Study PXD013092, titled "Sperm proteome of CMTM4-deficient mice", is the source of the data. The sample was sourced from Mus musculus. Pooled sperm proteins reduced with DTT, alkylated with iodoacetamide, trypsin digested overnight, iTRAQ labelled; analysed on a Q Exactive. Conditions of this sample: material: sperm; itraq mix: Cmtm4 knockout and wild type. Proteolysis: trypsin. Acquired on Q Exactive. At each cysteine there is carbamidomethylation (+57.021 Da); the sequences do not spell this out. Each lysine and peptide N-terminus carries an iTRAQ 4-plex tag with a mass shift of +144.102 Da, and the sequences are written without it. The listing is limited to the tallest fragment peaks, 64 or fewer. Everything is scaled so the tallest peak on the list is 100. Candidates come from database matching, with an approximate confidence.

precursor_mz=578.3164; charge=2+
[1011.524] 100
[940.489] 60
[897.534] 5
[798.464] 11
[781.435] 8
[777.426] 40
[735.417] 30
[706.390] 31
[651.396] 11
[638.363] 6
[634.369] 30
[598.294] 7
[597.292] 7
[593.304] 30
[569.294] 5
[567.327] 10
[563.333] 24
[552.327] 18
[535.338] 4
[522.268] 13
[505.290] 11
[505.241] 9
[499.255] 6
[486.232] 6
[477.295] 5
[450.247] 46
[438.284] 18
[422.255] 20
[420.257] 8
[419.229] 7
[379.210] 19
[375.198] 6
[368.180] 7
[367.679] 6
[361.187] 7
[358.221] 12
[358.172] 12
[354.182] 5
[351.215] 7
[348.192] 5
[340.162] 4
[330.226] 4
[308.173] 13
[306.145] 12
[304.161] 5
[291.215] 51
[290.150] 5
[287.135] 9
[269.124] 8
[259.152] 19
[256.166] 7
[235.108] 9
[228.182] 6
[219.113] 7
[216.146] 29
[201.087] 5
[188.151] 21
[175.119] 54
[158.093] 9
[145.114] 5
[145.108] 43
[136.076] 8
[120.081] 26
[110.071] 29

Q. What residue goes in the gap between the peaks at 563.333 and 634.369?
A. The two peaks differ by 71.036; this matches alanine (A), residue mass 71.037.

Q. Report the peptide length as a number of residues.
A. 9 residues long.

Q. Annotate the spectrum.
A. 175.119 = y1 +R; 304.161 = y2 +E; 375.198 = y3 +A; 522.268 = y4 +F; 593.304 = y5 +A; 706.390 = y6 +L; 777.426 = y7 +A; 940.489 = y8 +Y; 216.146 = b1 +A; 379.210 = b2 +Y; 450.247 = b3 +A; 563.333 = b4 +L; 634.369 = b5 +A; 781.435 = b6 +F; 158.093 = y1-NH3; 287.135 = y2-NH3; 358.172 = y3-NH3; 505.241 = y4-NH3; 188.151 = a1; 351.215 = a2; 422.255 = a3; 535.338 = a4; 201.087 = internal-AE; 219.113 = internal-AF; 235.108 = internal-YA; 256.166 = internal-ALA; 290.150 = internal-AFA; 348.192 = internal-YAL; 419.229 = internal-YALA; 120.081 = F immonium; 136.076 = Y immonium; 145.108 = tag ion

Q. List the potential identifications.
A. AYALAFAER
Confidence in the match: 99%
Could also be: none in contention

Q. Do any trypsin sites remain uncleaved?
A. The peptide contains none.